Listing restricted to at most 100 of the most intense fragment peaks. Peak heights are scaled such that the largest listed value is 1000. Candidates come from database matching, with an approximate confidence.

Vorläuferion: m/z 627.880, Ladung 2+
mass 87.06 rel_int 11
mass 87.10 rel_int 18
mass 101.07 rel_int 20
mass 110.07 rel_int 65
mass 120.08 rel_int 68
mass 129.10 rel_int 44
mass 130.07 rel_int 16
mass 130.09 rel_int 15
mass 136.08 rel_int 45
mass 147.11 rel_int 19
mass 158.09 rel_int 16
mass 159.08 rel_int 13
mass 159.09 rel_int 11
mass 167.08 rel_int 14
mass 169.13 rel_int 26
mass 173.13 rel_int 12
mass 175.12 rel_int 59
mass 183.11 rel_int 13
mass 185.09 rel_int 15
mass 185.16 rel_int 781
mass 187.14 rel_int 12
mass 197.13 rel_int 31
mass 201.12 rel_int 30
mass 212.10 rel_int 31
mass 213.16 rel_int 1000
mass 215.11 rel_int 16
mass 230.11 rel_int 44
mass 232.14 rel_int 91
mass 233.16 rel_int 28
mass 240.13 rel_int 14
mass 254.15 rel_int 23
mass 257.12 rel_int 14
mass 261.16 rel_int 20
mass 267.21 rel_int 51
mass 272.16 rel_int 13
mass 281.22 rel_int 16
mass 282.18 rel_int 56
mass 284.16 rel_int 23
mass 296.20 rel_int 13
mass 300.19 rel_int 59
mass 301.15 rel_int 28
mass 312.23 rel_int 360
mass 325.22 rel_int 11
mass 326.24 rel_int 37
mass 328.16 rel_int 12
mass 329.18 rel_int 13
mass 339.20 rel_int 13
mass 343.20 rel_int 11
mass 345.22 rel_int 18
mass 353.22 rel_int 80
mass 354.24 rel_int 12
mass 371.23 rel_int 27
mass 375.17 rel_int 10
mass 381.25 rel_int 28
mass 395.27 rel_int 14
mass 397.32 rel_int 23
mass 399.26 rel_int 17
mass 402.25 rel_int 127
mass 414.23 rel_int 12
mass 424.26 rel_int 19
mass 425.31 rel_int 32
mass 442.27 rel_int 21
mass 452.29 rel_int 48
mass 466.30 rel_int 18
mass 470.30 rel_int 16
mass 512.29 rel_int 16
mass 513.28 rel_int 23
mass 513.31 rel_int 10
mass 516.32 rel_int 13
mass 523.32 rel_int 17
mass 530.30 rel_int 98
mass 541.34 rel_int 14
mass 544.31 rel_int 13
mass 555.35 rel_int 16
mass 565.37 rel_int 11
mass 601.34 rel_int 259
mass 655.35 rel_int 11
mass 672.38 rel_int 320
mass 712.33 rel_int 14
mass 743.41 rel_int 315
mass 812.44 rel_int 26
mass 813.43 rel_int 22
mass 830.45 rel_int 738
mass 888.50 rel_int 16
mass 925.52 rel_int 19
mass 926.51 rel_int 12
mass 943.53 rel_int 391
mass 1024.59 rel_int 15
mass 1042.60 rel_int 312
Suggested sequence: VIVLSAAAQGIGR
Probability correct: 99%
Runners-up: none close
Elemental formula: C55H99N17O16 | Theoretical neutral mass: 1253.7456 Da | Bonds covered: 11 of 12 | Observed mass: 1253.745 Da | Order not fixed by the main ion series: V1-I2
Ions assigned:
213.16,b2
185.16,a2
830.45,y9
943.53,y10
312.23,b3
672.38,y7
743.41,y8
1042.60,y11
601.34,y6
402.25,y4
530.30,y5
232.14,y2
300.19,internal VLS
175.12,y1
282.18,internal VLS-18
230.11,internal SAA
326.24,internal IVL
425.31,b4
212.10,internal SAA-18
201.12,internal LS
301.15,internal SAAA
371.23,internal VLSA
812.44,y9-18
513.28,y5-17
397.32,a4
254.15,internal LSA-18
813.43,y9-17
101.07,immonium Q
925.52,y10-18
345.22,y3
215.11,y2-17
158.09,y1-17
1024.59,y11-18
257.12,internal AQG
159.08,internal SA
183.11,internal LS-18
272.16,internal LSA
328.16,internal AAQG
173.13,internal LS-28
926.51,y10-17
565.37,b6-18
655.35,y7-17
343.20,internal LSAA

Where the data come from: This one is from Dicentrarchus labrax. Protein cleavage by trypsin. MS/MS acquired on Q Exactive.